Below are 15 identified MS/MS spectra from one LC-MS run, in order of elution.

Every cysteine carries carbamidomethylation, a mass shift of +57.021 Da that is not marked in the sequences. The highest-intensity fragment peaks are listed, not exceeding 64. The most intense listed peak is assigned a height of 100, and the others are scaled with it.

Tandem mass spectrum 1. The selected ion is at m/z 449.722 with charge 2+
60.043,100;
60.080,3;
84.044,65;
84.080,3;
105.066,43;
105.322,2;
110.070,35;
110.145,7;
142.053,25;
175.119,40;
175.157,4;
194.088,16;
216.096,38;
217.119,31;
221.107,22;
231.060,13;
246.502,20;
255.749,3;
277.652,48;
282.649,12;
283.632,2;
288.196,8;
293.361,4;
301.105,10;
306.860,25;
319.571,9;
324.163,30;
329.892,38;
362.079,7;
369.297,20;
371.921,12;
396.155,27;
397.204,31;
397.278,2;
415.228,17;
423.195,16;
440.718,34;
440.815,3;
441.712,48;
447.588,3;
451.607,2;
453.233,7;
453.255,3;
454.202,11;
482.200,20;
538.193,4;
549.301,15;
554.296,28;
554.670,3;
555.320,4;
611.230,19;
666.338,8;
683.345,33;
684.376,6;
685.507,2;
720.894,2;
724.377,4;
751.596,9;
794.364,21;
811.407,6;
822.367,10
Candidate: SQEHEIR, secure, 98%
PTMs: none | Molecular formula: C36H59N13O14 | Protein: Small ribosomal subunit protein eS1 (rps3AR, I3R3R3)
Explained peaks:
ion	m/z
a1	60.043
immonium E-18	84.044
y4(2+)	277.652
y1	175.119
b2	216.096
immonium H	110.070
p-18(2+)	440.718
y5	683.345
y6-18(2+)	397.204
y4	554.296
y6-17	794.364
b4	482.200
b5	611.230
a4	454.202
y2	288.196
y6	811.407

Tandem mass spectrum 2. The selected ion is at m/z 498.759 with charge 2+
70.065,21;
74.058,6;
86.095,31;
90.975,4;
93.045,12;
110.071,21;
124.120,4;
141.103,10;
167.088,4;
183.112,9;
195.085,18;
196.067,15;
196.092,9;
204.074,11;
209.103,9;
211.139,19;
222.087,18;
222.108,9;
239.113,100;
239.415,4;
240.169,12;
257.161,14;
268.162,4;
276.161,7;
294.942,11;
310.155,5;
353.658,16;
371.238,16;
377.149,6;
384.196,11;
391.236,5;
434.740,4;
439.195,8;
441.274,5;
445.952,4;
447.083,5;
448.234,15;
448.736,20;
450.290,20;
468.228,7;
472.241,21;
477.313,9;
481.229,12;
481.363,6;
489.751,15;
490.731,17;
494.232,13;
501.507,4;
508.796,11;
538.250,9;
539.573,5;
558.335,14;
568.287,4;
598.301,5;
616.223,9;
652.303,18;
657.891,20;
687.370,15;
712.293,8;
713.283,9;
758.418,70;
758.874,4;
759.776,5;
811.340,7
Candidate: THAEVNLGR, probable, 90%
PTMs: none | Molecular formula: C41H69N15O14 | Protein: Large ribosomal subunit protein eL18 (rpl18A, I3R8A5)
Explained peaks:
ion	m/z
b2	239.113
y7	758.418
immonium L/I	86.095
immonium H	110.071
b6	652.303
y8(2+)	448.234
y6	687.370
p-18(2+)	489.751
y5	558.335
b4	439.195
b3	310.155

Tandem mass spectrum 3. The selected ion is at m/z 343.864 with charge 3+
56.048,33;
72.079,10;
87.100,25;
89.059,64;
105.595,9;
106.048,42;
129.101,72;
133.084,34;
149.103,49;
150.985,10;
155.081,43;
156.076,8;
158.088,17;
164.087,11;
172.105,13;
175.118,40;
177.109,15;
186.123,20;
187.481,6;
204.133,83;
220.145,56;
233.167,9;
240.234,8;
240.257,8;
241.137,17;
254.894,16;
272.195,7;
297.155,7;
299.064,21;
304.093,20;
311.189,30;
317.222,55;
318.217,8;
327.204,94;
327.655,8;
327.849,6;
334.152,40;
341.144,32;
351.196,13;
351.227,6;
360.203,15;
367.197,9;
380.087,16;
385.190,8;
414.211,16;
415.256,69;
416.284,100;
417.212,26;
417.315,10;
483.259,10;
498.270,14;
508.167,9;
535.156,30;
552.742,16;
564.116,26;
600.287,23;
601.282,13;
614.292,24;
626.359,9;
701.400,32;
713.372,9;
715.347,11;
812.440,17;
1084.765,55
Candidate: AEKPGMVIGK, secure, 99%
PTMs: none | Molecular formula: C45H80N12O13S | Protein: Small ribosomal subunit protein uS3 (rps3P, I3R7Q3)
Explained peaks:
ion	m/z
y4	416.284
y2	204.133
y1-18	129.101
y8(2+)	415.256
y3	317.222
y7	701.400
b6	614.292
y2-18	186.123
b5	483.259
immonium V	72.079
b7	713.372
int PGMV	385.190

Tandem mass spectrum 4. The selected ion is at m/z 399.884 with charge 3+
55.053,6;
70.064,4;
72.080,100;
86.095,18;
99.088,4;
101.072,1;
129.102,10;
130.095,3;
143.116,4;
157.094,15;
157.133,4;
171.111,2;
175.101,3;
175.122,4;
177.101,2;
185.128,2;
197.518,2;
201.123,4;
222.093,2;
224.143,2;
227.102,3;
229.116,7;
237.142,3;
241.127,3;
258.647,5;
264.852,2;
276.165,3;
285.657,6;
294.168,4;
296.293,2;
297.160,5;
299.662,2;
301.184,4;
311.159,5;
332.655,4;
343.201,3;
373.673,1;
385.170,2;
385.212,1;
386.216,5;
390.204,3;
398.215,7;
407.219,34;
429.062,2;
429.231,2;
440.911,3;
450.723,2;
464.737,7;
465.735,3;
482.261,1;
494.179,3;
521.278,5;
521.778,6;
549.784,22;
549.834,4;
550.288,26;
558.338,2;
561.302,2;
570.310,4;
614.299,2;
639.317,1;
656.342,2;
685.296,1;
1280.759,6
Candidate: VGLDPEAANRR, secure, 99%
PTMs: none | Molecular formula: C49H84N18O17 | Protein: ABC transporter ATP-binding protein (ccmA, I3R8X5)
Explained peaks:
ion	m/z
immonium V	72.080
y7(2+)	407.219
y10(2+) isotope	550.288
y10(2+)	549.784
immonium L/I	86.095
b2	157.094
a2	129.102
y8(2+)	464.737
y7-18(2+)	398.215
int LD	229.116
y9(2+) isotope	521.778
y5-17(2+)	285.657
y9(2+)	521.278
y1	175.122
y5-17	570.310
y5(2+)	294.168
int LD-28	201.123
immonium P	70.064
int PE	227.102
int GL	171.111
b4	385.212
b5	482.261
int PEAANR	639.317

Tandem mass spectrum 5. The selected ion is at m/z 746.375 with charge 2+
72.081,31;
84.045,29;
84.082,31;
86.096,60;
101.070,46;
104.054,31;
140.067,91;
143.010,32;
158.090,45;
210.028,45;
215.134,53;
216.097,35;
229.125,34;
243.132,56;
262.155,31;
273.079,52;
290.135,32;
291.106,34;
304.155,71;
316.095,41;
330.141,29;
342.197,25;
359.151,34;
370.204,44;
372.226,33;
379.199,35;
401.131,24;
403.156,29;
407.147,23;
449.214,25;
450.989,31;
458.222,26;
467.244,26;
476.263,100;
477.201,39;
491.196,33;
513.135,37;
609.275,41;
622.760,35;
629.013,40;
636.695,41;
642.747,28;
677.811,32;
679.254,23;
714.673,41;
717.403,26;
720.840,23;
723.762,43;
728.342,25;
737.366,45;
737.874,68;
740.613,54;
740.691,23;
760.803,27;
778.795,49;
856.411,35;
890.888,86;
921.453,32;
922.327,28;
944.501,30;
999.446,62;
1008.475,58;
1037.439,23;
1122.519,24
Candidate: QIQNSGM(+15.99)QIPGFR, probable, 90%
PTMs: oxidation on M7 | Molecular formula: C63H102N20O20S | Protein: Protein translocase subunit SecY (secY, I3R7N6)
Explained peaks:
ion	m/z
y4	476.263
p-18(2+) isotope	737.874
b9-17	999.446
immonium L/I	86.096
y9	1008.475
a1	101.070
y1-17	158.090
p-18(2+)	737.366
b3	370.204
y3	379.199
y8	921.453
immonium M	104.054
y6	717.403
y10	1122.519

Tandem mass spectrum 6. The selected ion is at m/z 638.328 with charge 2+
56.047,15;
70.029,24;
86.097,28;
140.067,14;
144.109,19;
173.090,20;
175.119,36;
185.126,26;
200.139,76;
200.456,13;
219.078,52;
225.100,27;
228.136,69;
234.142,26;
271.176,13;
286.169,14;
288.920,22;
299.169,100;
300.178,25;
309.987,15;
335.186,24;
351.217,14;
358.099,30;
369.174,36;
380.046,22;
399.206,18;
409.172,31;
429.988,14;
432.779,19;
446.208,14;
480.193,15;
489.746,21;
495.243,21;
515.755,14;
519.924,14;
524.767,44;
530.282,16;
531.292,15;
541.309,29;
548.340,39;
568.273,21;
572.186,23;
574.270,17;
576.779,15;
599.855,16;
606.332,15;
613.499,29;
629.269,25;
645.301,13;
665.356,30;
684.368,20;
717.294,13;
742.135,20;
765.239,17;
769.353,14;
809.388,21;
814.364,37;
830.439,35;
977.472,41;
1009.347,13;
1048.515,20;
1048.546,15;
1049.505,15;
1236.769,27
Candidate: NLAM(+15.99)FAAAVHSK, probable, 90%
PTMs: oxidation on M4 | Molecular formula: C56H90N16O16S | Protein: ABC transporter substrate-binding protein (oppA, I3R270)
Explained peaks:
ion	m/z
b3	299.169
a2	200.139
b2	228.136
y10(2+)	524.767
y9	977.472
y8	830.439
y7-18	665.356
y5	541.309
immonium L/I	86.097
y2	234.142
y10	1048.515
y10-18(2+)	515.755
b4	446.208
a3	271.176

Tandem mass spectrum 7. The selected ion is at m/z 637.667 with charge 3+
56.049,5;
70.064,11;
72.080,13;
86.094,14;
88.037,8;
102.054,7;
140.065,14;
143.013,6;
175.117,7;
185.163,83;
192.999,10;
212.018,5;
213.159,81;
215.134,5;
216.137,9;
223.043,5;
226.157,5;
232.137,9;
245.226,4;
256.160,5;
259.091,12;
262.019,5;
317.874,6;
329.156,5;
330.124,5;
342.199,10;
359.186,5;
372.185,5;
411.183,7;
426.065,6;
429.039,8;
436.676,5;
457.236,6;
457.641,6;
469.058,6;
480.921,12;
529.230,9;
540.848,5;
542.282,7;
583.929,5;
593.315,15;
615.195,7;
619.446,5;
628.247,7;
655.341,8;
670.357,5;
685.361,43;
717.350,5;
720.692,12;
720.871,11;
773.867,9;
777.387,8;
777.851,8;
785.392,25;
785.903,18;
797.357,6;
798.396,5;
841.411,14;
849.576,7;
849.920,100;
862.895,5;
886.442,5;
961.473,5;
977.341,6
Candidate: VIEEAPSPALSEDLRER, probable, 90%
PTMs: none | Molecular formula: C81H135N23O30 | Protein: Propionyl-CoA carboxylase, biotin carboxylase and biotin-carboxyl carrier subunit (pccA, I3R7G3)
Explained peaks:
ion	m/z
y15(2+)	849.920
a2	185.163
b2	213.159
y12(2+)	685.361
y14(2+)	785.392
y10(2+)	593.315
immonium L/I	86.094
y15-17(2+)	841.411
immonium V	72.080
int EE	259.091
immonium P	70.064
y13(2+)	720.871
b3	342.199
y1	175.117
b5	542.282
immonium E	102.054
y5-18	670.357
y7-18	886.442

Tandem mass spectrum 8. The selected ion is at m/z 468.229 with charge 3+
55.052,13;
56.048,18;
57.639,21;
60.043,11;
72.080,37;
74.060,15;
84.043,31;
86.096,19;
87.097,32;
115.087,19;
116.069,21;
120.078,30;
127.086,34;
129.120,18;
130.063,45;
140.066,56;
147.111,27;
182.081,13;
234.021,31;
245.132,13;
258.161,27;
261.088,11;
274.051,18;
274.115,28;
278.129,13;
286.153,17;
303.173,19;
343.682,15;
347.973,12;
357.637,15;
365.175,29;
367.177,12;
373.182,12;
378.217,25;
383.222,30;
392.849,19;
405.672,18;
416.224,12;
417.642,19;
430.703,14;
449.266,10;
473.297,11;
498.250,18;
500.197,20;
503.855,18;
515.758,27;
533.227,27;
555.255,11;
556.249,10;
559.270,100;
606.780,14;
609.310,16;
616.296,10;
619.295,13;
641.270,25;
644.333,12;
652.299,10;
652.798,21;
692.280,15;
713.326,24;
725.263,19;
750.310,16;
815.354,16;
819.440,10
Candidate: VWSGLFGTHDQR, probable, 90%
PTMs: none | Molecular formula: C63H91N19O18 | Protein: Enoyl-CoA hydratase (paaG, I3R4L1)
Explained peaks:
ion	m/z
y10(2+)	559.270
immonium V	72.080
immonium Q-17	84.043
immonium F	120.078
y9(2+)	515.758
a2	258.161
y6	713.326
immonium L/I	86.096
y2	303.173
b2	286.153
immonium T	74.060
y7(2+)	430.703
y4(2+)	278.129
b3	373.182
immonium S	60.043
y4	555.255
y11(2+)	652.299

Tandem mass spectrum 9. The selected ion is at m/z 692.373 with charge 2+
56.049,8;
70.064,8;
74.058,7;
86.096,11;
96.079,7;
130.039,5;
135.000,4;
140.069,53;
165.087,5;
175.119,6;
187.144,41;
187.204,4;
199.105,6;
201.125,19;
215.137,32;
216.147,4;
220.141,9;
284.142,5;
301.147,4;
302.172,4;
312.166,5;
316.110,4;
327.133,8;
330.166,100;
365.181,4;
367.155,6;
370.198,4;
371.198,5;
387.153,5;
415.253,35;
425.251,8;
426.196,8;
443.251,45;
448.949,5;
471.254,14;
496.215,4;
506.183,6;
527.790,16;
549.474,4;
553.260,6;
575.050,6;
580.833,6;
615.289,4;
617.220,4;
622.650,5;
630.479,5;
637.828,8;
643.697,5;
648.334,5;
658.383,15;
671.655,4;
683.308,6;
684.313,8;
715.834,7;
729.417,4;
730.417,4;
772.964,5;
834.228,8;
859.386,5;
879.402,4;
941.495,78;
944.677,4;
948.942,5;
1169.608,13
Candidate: TIDIPDAPATLEK, probable, 90%
PTMs: none | Molecular formula: C61H102N14O22 | Protein: Uncharacterized protein (HFX_2352, I3R729)
Explained peaks:
ion	m/z
b3	330.166
y9	941.495
b4	443.251
a2	187.144
a4	415.253
b2	215.137
y10(2+)	527.790
y6	658.383
y9(2+)	471.254
y11	1169.608
immonium L/I	86.096
immonium P	70.064
int PDAPAT	553.260
y7	729.417
a3	302.172

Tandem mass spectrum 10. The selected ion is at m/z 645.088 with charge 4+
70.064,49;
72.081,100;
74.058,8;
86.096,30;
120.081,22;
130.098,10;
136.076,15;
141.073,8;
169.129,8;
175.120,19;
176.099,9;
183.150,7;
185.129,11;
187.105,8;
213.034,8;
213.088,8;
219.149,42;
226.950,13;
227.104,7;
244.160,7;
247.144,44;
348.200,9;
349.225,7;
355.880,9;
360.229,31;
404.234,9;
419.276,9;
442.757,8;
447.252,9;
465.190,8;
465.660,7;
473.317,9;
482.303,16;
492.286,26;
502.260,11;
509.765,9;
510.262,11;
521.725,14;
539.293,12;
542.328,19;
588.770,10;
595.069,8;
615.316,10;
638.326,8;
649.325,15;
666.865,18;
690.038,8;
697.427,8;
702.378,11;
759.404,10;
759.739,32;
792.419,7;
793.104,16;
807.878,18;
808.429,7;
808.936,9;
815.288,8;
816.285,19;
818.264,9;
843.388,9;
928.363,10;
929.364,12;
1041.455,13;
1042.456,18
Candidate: SDVPIHIAEPDASYVTGQSKPPIR, probable, 90%
PTMs: none | Molecular formula: C114H181N31O37 | Protein: MBL fold metallo-hydrolase (gloB, I3R3E3)
Explained peaks:
ion	m/z
immonium V	72.081
immonium P	70.064
immonium L/I	86.096
y9(2+)	492.286
y1	175.120
y12(2+)	666.865
y4	482.303
b6	649.325
immonium Y	136.076
y15(3+)	539.293
y13(2+)	702.378
y21(3+)	759.404
int PIH	348.200
y15(2+) isotope	808.936
y6	697.427
y6(2+)	349.225
y15(2+)	808.429
y22(3+)	792.419

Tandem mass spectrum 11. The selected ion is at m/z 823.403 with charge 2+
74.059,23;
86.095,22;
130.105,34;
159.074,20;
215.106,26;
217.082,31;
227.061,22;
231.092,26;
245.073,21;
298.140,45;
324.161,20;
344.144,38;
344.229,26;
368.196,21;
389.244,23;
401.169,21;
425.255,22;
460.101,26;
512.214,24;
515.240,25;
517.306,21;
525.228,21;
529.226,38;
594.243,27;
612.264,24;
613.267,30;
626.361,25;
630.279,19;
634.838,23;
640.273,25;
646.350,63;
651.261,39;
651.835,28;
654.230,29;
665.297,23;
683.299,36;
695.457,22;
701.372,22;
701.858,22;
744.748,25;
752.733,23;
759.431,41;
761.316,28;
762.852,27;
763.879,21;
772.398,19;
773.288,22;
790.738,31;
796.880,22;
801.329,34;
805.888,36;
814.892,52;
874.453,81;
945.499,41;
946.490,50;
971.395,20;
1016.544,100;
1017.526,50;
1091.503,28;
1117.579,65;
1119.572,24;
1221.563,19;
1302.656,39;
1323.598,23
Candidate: EDVGQTAADIEQLTR, secure, 99%
PTMs: none | Molecular formula: C67H112N20O28 | Protein: Large ribosomal subunit protein uL6 (rplF, I3R7P3)
Explained peaks:
ion	m/z
y9	1016.544
y7	874.453
y10	1117.579
y5	646.350
p-17(2+)	814.892
y6	759.431
y8	945.499
y12	1302.656
b3	344.144
b5	529.226
b7-18	683.299
a2	217.082
y12(2+)	651.835
b6-18	612.264
y3	389.244
immonium T	74.059
immonium L/I	86.095
y13(2+)	701.372
y4	517.306
b4	401.169
b2	245.073
b6	630.279

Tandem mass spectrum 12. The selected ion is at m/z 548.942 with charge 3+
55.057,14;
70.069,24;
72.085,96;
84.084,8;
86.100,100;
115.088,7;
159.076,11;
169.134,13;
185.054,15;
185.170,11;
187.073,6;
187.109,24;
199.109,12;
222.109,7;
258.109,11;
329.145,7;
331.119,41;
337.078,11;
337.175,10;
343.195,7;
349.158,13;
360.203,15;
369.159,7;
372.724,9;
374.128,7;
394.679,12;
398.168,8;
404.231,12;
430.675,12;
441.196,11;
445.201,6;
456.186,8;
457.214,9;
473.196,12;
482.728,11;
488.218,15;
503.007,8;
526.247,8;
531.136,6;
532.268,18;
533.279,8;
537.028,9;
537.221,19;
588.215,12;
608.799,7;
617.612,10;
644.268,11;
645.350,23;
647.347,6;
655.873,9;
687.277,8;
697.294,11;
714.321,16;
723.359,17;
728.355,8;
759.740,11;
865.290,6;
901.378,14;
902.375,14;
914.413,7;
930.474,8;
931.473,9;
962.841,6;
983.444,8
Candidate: EAIDSGAAADVLEDLR, probable, 90%
PTMs: none | Molecular formula: C68H113N19O28 | Protein: Anthranilate phosphoribosyltransferase (trpD, I3R6V5)
Explained peaks:
ion	m/z
y5	645.350
y4	532.268
b10 isotope	902.375
b10	901.378
y8 isotope	931.473
y8	930.474

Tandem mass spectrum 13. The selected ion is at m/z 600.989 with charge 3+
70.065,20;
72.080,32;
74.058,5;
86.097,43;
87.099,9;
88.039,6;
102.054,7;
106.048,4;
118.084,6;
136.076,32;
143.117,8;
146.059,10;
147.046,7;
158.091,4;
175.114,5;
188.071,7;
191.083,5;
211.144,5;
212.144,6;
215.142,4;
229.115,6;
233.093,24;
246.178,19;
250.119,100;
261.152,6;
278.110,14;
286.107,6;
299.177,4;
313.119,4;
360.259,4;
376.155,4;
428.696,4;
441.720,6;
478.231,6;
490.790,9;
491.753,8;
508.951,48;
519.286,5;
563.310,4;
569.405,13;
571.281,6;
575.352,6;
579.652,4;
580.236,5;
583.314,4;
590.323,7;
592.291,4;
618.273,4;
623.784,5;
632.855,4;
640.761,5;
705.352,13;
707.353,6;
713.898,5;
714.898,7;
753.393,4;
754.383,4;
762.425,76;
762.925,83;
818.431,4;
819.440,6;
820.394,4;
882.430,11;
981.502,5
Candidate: NYPYDELTHVPLIVK, probable, 90%
PTMs: none | Molecular formula: C85H129N19O24 | Protein: Sulfatase (yidJ, I3R1T9)
Explained peaks:
ion	m/z
a2	250.119
y13(2+) isotope	762.925
y13(2+)	762.425
immonium L/I	86.097
immonium Y	136.076
immonium V	72.080
immonium P	70.065
y2	246.178
b2	278.110
y5	569.405
immonium L/I isotope	87.099
immonium E	102.054
immonium D	88.039
immonium T	74.058
y12(2+)	713.898
int PL	211.144
int PYDEL	618.273
Another precursor seems to contribute: ARPDALEEVLDAATTAR (3+), giving y5 519.286, y6 590.323, y7 705.352, y8 818.431, b8 882.430, b9 981.502

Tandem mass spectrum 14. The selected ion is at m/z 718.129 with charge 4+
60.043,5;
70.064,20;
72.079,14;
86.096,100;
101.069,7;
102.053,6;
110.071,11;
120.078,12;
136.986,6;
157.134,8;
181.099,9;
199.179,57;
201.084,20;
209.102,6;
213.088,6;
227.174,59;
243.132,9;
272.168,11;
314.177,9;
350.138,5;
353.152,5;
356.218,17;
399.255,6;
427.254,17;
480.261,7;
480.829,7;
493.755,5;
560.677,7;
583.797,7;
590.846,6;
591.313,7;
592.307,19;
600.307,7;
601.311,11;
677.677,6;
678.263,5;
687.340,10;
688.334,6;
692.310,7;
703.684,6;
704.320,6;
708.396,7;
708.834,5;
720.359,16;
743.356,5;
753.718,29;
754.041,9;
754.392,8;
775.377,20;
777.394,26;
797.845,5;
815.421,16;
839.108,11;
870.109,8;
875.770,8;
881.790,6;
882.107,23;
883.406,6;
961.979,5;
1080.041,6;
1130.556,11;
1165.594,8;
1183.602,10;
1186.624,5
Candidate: LLEAIATAGGEHPVDVIPTFMGAHAVPR, probable, 90%
PTMs: none | Molecular formula: C129H205N35O37S | Protein: Imidazolonepropionase (hutI, I3RB42)
Explained peaks:
ion	m/z
immonium L/I	86.096
b2	227.174
a2	199.179
y22(3+)	753.718
y23(3+)	777.394
immonium P	70.064
y11(2+)	592.307
b3	356.218
b4	427.254
immonium V	72.079
immonium H	110.071
y2	272.168
y11	1183.602
int LE	243.132
y23(2+)	1165.594
y11-17(2+)	583.797
y26(3+)	881.790
int AH	209.102

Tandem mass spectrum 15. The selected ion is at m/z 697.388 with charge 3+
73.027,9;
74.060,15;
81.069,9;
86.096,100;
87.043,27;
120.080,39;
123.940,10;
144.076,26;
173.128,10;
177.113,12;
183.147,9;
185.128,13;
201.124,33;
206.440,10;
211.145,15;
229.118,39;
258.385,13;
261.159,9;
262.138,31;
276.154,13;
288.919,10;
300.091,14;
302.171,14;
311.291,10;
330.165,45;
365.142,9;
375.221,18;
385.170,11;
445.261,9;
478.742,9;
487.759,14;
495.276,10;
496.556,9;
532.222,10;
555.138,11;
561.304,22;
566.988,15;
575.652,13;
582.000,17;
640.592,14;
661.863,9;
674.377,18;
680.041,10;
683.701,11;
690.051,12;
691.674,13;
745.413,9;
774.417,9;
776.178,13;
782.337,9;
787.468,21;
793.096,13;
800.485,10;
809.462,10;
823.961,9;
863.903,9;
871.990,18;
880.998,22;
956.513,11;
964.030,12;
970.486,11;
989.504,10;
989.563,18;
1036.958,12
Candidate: DLTPIEATFLTTLIWLDK, secure, 99%
PTMs: none | Molecular formula: C99H156N20O29 | Protein: Cytochrome B6 (petB, I3R2S4)
Explained peaks:
ion	m/z
immonium L/I	86.096
b3	330.165
immonium F	120.080
b2	229.118
a2	201.124
y2	262.138
y15(2+)	880.998
y4	561.304
y6	787.468
y8	989.563
y15-18(2+)	871.990
y5	674.377
y3	375.221
y1(2+)	74.060
int PI	211.145
a3	302.171
b9-18	970.486
int PI-28	183.147
y14-17(2+)	823.961
int FL	261.159

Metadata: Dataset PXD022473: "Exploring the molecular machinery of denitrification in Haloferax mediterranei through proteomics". In terms of species, the sample is from Haloferax mediterranei ATCC 33500. Protease used: trypsin. Fragmentation: CID.